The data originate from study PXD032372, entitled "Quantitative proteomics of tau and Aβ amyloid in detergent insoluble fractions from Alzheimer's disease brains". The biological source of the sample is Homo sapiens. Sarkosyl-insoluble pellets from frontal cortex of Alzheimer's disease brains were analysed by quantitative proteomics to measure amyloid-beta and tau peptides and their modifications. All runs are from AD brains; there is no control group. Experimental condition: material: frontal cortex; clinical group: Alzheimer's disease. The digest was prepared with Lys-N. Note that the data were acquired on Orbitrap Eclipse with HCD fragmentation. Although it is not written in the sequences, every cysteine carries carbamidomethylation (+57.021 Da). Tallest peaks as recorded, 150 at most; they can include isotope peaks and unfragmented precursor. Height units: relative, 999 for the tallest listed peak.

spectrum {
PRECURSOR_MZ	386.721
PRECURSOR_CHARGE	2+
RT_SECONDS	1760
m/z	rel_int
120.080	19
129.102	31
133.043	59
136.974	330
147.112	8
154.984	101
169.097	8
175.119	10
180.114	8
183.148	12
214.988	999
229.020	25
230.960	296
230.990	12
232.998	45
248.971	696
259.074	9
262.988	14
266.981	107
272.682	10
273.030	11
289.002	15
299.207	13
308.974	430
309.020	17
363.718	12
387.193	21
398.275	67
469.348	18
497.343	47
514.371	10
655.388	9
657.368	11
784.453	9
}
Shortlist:
1. KAVVVCP: 0.90
Formula: C34H61N9O9S; Theoretical neutral mass: 771.4313 Da; Explained intensity: 6%; Backbone bonds with an ion: 4 of 6; Species: Homo sapiens; Order not fixed by the main ion series: K1-V3
Peak assignments:
299.207	b3
398.275	b4
497.343	b5
657.368	b6
469.348	a5
133.043	imm C(cam)